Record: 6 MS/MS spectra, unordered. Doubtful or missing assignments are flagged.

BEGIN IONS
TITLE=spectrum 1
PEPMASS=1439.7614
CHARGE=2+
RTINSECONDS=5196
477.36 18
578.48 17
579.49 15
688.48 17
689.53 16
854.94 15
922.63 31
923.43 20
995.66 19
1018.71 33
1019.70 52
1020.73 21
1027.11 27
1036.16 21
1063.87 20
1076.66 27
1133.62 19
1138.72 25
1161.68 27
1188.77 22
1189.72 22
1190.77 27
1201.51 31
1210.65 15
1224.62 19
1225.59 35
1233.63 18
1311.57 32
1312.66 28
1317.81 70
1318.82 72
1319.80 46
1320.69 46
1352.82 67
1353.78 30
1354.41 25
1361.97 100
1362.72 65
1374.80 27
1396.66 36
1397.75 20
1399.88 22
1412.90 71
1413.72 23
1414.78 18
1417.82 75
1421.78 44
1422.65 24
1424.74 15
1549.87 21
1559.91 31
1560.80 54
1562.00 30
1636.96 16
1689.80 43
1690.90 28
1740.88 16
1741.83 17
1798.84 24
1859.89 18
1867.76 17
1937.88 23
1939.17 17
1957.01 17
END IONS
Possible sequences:
  [+229.1629]-TK[+229.1629]SENGLEFTSSGSANTETTK[+229.1629] via the M+2 peak | 0.70
  [+229.1629]-TK[+229.1629]SENGLEFTSSGSAN[+0.9840]TETTK[+229.1629] via the M+1 peak | 0.25
  [+229.1629]-TK[+229.1629]SEN[+0.9840]GLEFTSSGSANTETTK[+229.1629] via the M+1 peak | 0.05
Fragment matches, taking the likeliest candidate: b8 13C = 1318.82; y12 = 1412.90; b8 = 1317.81; b5 = 1018.71; y11 = 1311.57; y6 = 922.63; y13 = 1559.91; y11 13C = 1312.66; y12 13C = 1413.72; b7 = 1188.77; y10 = 1224.62; y2 = 477.36; b2 = 688.48; y3 = 578.48

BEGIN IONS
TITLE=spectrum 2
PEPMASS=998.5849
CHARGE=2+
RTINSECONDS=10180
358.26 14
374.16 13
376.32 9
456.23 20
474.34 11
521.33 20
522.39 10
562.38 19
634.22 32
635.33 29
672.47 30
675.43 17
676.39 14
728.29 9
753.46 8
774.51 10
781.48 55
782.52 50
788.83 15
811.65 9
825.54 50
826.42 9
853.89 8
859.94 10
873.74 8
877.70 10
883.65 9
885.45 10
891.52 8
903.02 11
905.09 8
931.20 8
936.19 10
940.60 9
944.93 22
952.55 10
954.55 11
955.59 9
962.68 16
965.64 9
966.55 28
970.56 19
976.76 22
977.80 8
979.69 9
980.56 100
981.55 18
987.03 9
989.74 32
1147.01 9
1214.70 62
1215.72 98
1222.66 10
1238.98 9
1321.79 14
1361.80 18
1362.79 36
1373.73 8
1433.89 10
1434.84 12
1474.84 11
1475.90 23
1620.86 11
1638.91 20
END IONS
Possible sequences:
  [+229.1629]-QYLFPETLVIGEK[+229.1629] via the M+1 peak | 0.98
Mods: a TMT 6/10/11-plex tag on the N-terminus and a TMT 6/10/11-plex tag on K13
Fragment matches: y9 = 1214.70; b4 = 781.48; b3 = 634.22; b2 = 521.33; y3 = 562.38; y10 = 1361.80; y4 = 675.43; b1 = 358.26; y11 = 1474.84; y5 = 774.51; b10 = 1433.89; y1 = 376.32; a4 = 753.46

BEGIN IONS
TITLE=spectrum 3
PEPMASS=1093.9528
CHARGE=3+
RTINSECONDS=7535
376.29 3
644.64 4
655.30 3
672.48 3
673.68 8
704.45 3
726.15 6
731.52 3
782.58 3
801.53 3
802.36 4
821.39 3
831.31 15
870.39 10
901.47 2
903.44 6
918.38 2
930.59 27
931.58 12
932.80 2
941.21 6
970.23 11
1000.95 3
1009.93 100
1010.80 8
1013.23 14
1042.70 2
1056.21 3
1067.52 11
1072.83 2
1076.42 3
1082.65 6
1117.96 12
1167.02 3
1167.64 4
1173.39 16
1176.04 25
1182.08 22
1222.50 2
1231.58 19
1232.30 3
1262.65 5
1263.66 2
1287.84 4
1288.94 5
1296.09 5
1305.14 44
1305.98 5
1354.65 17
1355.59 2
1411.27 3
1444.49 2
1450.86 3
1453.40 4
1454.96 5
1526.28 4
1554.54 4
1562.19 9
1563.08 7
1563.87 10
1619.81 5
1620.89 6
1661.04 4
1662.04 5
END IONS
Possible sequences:
  NEESLVFVQTDK[+229.1629]PIYK[+229.1629]PEQTVK[+229.1629] | 0.99
Mods: a TMT 6/10/11-plex tag on K12, a TMT 6/10/11-plex tag on K16 and a TMT 6/10/11-plex tag on K22
Fragment matches: y11^2 = 1009.93; y16^2 = 1305.14; y6 = 930.59; b16^2 = 1176.04; y14^2 = 1182.08; y15^2 = 1231.58; y17^2 = 1354.65; y10^2 = 831.31; y20^3 = 1013.23; y13^2 = 1117.96; y6 13C = 931.58; y19^3 = 970.23; y12^2 = 1067.52; y16^3 = 870.39; y9 = 1563.87; y11^3 = 673.68; y8^2 = 726.15; b12 13C = 1620.89; b11 = 1262.65; b18^2 = 1288.94; b12 = 1619.81; y7 = 1287.84; y7^2 = 644.64; b7-17 = 802.36; y10 = 1661.04; y8 = 1450.86; b6-17 = 655.30; y4 = 704.45; y1 = 376.29; b6 = 672.48; b11 13C = 1263.66; b8 = 918.38; b8-17 = 901.47

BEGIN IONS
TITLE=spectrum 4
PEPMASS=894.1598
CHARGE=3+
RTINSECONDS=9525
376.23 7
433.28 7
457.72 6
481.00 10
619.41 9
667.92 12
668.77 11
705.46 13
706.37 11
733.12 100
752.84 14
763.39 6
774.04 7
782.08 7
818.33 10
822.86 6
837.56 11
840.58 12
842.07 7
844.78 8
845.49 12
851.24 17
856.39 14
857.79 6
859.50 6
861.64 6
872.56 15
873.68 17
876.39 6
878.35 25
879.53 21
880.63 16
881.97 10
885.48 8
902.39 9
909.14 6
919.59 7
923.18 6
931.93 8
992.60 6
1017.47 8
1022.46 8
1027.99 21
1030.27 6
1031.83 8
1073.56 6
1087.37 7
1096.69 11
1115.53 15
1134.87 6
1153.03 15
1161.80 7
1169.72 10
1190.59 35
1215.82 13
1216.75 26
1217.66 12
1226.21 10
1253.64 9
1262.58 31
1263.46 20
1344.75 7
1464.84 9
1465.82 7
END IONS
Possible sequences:
  [+229.1629]-APEVPVIAGAFC[+57.0215]YDVTLDK[+229.1629]R via the M+1 peak | 0.70
  [+229.1629]-TMQDIVYK[+229.1629]LVPGLQEAEMR via the M+1 peak | 0.10
Fragment matches, taking the likeliest candidate: y19^2 = 1190.59; y16^2 = 1027.99; b5-18 = 705.46; y12^2 = 837.56; y6^2 = 481.00; b19^2 = 1253.64; b17^2 = 1017.47; y5 = 861.64; b10 = 1134.87

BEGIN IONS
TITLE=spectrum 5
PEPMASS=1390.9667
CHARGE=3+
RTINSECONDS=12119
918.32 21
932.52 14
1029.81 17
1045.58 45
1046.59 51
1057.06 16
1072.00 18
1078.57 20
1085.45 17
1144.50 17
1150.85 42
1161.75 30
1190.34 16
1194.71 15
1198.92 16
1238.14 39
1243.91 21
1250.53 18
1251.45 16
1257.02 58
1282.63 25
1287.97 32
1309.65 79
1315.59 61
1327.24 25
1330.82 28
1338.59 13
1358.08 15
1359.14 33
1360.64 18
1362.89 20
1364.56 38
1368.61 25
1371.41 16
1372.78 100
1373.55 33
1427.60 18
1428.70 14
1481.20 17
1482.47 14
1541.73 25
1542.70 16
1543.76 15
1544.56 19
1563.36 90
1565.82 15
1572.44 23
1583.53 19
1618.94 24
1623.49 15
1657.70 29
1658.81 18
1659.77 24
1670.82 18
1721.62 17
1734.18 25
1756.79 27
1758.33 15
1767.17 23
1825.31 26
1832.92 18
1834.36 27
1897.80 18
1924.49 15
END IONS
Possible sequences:
  [+229.1629]-DN[+0.9840]GPDGMEPEGVIESNWNEIVDSFDDM[+15.9949]NLSESLLR via the M+1 peak | 0.65
  [+229.1629]-DNGPDGMEPEGVIESNWNEIVDSFDDM[+15.9949]NLSESLLR via the M+2 peak | 0.15
  [+229.1629]-DNGPDGMEPEGVIESN[+0.9840]WNEIVDSFDDM[+15.9949]NLSESLLR via the M+1 peak | 0.05
Fragment matches, taking the likeliest candidate: y22^2 = 1315.59; b21^2 = 1257.02; b8 = 1046.59; b19^2 = 1150.85; y14 = 1657.70; y15 = 1756.79; b13 = 1541.73; b29^2 = 1734.18; y9 = 1078.57; b31-18^2 = 1832.92; y14 13C = 1658.81; b14 = 1670.82; y21^2 = 1250.53; b17^2 = 1029.81; y30^2 = 1721.62; y18^2 = 1057.06; b23^2 = 1358.08

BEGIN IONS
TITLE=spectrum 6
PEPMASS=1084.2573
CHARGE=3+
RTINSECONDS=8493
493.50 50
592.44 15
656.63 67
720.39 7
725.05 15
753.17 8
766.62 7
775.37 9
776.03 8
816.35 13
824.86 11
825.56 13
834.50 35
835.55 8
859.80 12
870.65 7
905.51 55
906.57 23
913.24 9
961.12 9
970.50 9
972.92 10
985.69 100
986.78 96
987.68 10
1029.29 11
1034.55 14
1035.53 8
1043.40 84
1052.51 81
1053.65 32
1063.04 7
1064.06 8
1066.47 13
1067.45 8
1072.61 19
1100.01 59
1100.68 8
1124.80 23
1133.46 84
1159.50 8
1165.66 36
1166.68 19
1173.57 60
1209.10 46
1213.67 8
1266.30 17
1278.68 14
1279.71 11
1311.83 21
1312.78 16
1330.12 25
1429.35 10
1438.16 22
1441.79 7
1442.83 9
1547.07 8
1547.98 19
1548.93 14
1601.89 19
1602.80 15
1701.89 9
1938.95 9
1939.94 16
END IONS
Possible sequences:
  [+229.1629]-AVLK[+229.1629]DPN[+0.9840]DHTVC[+57.0215]YLLFANQSEK[+229.1629] | 0.80
  [+229.1629]-AVLK[+229.1629]DPNDHTVC[+57.0215]YLLFANQSEK[+229.1629] via the M+1 peak | 0.10
Fragment matches, taking the likeliest candidate: b5 = 985.69; b14^2 = 1043.40; y17^2 = 1133.46; y7 = 1052.51; b16^2 = 1173.57; b15^2 = 1100.01; y6 = 905.51; b5^2 = 493.50; b17^2 = 1209.10; y8 = 1165.66; y5 = 834.50; y7 13C = 1053.65; b19^2 = 1330.12; y6 13C = 906.57; y17-18^2 = 1124.80; b21^2 = 1438.16; y11 = 1601.89; y8 13C = 1166.68; b18^2 = 1266.30; y3 = 592.44; y11 13C = 1602.80; y7-18 or b14-18^2 = 1034.55; y9 = 1278.68; b11^2 = 825.56; y9 13C = 1279.71; b21-18^2 = 1429.35; y14 = 1938.95; y14-18^2 = 961.12; b10^2 = 776.03; y5 13C = 835.55; y4 = 720.39; b4 = 870.65; y10 = 1441.79

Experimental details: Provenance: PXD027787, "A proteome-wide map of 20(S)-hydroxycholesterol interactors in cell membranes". The analysed material came from Mus musculus. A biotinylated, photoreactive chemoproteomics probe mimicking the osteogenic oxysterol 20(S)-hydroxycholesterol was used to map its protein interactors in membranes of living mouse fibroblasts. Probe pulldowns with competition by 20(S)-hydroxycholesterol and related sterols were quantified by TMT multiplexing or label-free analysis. Recorded for this sample: strain: NIH3T3; material: cell lysate; extract: biotinylated 20(S)-hydroxycholesterol probe pulldown; method: TMT6plex labelling, real-time search. Proteolytic enzyme: trypsin. Fragmentation | CID. Expect fragment mass errors of up to 0.5 m/z.